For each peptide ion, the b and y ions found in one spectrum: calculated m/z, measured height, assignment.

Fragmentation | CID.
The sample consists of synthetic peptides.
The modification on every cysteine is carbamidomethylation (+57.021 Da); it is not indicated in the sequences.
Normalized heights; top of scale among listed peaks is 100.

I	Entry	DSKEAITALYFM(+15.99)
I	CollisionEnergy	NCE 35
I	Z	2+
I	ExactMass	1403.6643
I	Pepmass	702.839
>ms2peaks
- [1239.626,20] b11
- [1092.557,49] b10
- [1074.518,8] y9
- [945.475,4] y8
- [929.494,86] b9
- [874.438,15] y7
- [816.410,40] b8
- [761.354,100] y6
- [745.373,24] b7
- [660.306,34] y5
- [645.326,26] y11^2+
- [644.325,91] b6
- [620.316,5] b11^2+
- [601.810,3] y10^2+
- [589.269,47] y4
- [546.782,2] b10^2+
- [531.241,12] b5
- [476.185,66] y3
- [465.251,1] b9^2+
- [460.204,4] b4
- [313.122,41] y2
//

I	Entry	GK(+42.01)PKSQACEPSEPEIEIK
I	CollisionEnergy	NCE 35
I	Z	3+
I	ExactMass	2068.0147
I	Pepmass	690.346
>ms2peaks
- [1170.589,6] y10
- [1041.546,58] y9
- [1028.483,42] b9
- [961.962,15] b17^2+
- [944.494,7] y8
- [921.451,100] y16^2+
- [905.420,13] b16^2+
- [899.440,8] b8
- [857.461,4] y7
- [840.898,10] b15^2+
- [808.877,1] y14^2+
- [784.357,2] b14^2+
- [765.361,2] y13^2+
- [739.410,7] b7
- [728.419,29] y6
- [671.309,29] b12^2+
- [668.373,7] b6
- [665.813,9] y11^2+
- [631.366,1] y5
- [606.788,6] b11^2+
- [585.798,6] y10^2+
- [563.271,4] b10^2+
- [540.314,1] b5
- [521.277,71] y9^2+
- [514.745,49] b9^2+
- [502.324,8] y4
- [450.224,7] b8^2+
- [429.234,2] y7^2+
- [389.239,5] y3
- [370.208,2] b7^2+
- [364.713,2] y6^2+
- [260.197,3] y2
- [228.134,11] b2
//

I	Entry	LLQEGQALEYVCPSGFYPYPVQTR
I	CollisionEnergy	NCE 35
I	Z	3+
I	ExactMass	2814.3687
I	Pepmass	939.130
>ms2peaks
- [1955.921,6] b17
- [1792.857,12] b16
- [1645.789,2] b15
- [1588.768,4] b14
- [1571.731,5] y13
- [1501.736,4] b13
- [1411.700,16] y12
- [1404.683,24] b12
- [1351.650,6] y23^2+
- [1314.648,6] y11
- [1295.108,2] y22^2+
- [1244.652,66] b11
- [1231.078,4] y21^2+
- [1227.616,10] y10
- [1170.594,4] y9
- [1166.557,6] y20^2+
- [1145.584,12] b10
- [1138.046,5] y19^2+
- [1074.017,8] y18^2+
- [1038.498,23] y17^2+
- [1023.526,41] y8
- [982.520,43] b9
- [981.956,12] y16^2+
- [917.435,74] y15^2+
- [860.462,100] y7
- [853.478,16] b8
- [835.903,12] y14^2+
- [786.369,70] y13^2+
- [763.410,15] y6
- [740.394,15] b7
- [706.354,36] y12^2+
- [669.357,11] b6
- [657.828,5] y11^2+
- [614.311,3] y10^2+
- [600.346,29] y5
- [585.801,3] y9^2+
- [541.298,3] b5
- [512.267,18] y8^2+
- [503.294,4] y4
- [484.277,4] b4
- [430.735,10] y7^2+
- [404.225,2] y3
- [355.234,4] b3
- [300.677,3] y5^2+
- [276.167,3] y2
//

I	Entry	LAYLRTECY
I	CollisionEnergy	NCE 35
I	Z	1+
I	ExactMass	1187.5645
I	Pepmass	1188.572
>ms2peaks
- [1075.488,4] y8
- [1007.498,19] b8
- [1004.451,8] y7
- [847.467,100] b7
- [841.387,9] y6
- [728.303,7] y5
- [718.425,9] b6
- [617.377,28] b5
- [572.202,3] y4
- [461.276,4] b4
- [348.192,4] b3
- [342.112,1] y2
//

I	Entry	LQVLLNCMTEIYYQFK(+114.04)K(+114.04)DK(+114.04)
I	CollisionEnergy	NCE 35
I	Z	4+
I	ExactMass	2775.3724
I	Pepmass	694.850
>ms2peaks
- [1202.591,6] b10
- [1162.046,2] y15^2+
- [1105.504,4] y14^2+
- [1080.037,1] b16^2+
- [1073.548,2] b9
- [1048.482,15] y13^2+
- [1007.527,2] y5
- [972.501,6] b8
- [968.467,51] y12^2+
- [902.947,100] y11^2+
- [888.437,6] y18^3+
- [860.458,3] y4
- [852.423,41] y10^2+
- [845.751,75] y17^3+
- [841.460,35] b7
- [812.728,28] y16^3+
- [801.073,7] b17^3+
- [787.902,36] y9^2+
- [775.033,21] y15^3+
- [737.338,84] y14^3+
- [731.360,35] y8^2+
- [699.324,1] y13^3+
- [681.429,14] b6
- [649.828,23] y7^2+
- [645.980,15] y12^3+
- [618.321,14] y3
- [602.300,28] y11^3+
- [568.296,15] y6^2+
- [567.386,32] b5
- [525.604,5] y9^3+
- [504.267,6] y5^2+
- [487.909,3] y8^3+
- [454.302,17] b4
- [430.733,3] y4^2+
- [379.200,1] y6^3+
- [376.183,6] y2
- [341.218,22] b3
- [336.514,2] y5^3+
- [261.156,4] y1
- [242.150,20] b2
//

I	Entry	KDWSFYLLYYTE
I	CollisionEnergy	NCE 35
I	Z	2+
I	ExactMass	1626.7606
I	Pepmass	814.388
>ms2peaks
- [1480.715,5] b11
- [1384.646,2] y10
- [1379.667,38] b10
- [1216.604,77] b9
- [1198.567,2] y9
- [1111.535,5] y8
- [1053.540,100] b8
- [964.466,22] y7
- [940.456,43] b7
- [827.372,23] b6
- [801.403,15] y6
- [740.861,74] b11^2+
- [690.337,16] b10^2+
- [688.319,29] y5
- [664.309,26] b5
- [608.805,5] b9^2+
- [575.235,43] y4
- [517.241,7] b4
- [470.732,1] b7^2+
- [430.208,2] b3
- [414.190,1] b6^2+
- [412.171,30] y3
- [249.108,15] y2
- [244.129,2] b2
//

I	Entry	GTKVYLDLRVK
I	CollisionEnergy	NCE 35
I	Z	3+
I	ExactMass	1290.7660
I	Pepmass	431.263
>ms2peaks
- [777.414,20] b7
- [743.477,3] y6
- [662.387,3] b6
- [630.393,15] y5
- [573.338,8] b10^2+
- [567.356,31] y9^2+
- [549.303,11] b5
- [523.803,7] b9^2+
- [515.366,10] y4
- [503.308,30] y8^2+
- [453.774,13] y7^2+
- [402.282,11] y3
- [386.240,9] b4
- [372.242,3] y6^2+
- [315.700,4] y5^2+
- [287.171,1] b3
- [258.187,100] y4^2+
- [246.181,2] y2
- [159.076,2] b2
- [147.113,3] y1
//

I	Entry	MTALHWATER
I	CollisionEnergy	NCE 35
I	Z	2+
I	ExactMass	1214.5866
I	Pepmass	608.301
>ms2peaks
- [1084.553,5] y9
- [1041.482,11] b9
- [983.506,16] y8
- [912.440,17] b8
- [811.392,8] b7
- [799.385,100] y6
- [740.355,14] b6
- [662.326,86] y5
- [554.276,78] b5
- [542.780,25] y9^2+
- [492.257,26] y8^2+
- [476.246,32] y4
- [456.738,13] y7^2+
- [417.217,17] b4
- [406.200,3] b7^2+
- [405.209,12] y3
- [400.196,32] y6^2+
- [304.133,14] b3
- [277.641,1] b5^2+
- [233.095,4] b2
- [175.119,3] y1
//

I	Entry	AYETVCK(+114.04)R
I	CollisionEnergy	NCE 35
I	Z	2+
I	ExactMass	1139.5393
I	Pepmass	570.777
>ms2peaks
- [966.435,12] b7
- [906.446,47] y6
- [777.404,100] y5
- [724.297,3] b6
- [676.356,46] y4
- [577.287,94] y3
- [564.266,2] b5
- [535.258,18] y7^2+
- [465.198,17] b4
- [453.727,45] y6^2+
- [417.257,22] y2
- [389.205,4] y5^2+
- [364.150,17] b3
- [338.682,2] y4^2+
- [235.108,39] b2
- [175.119,7] y1
//

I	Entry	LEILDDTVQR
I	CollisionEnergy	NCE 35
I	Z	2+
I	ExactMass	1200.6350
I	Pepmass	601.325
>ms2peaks
- [1088.558,2] y9
- [1027.531,8] b9
- [959.516,93] y8
- [899.472,7] b8
- [846.432,90] y7
- [800.404,5] b7
- [733.348,100] y6
- [699.356,8] b6
- [618.321,30] y5
- [584.329,35] b5
- [544.783,7] y9^2+
- [503.294,17] y4
- [480.261,35] y8^2+
- [469.302,31] b4
- [402.246,10] y3
- [367.177,1] y6^2+
- [356.218,57] b3
- [303.178,12] y2
- [243.134,72] b2
- [175.119,3] y1
//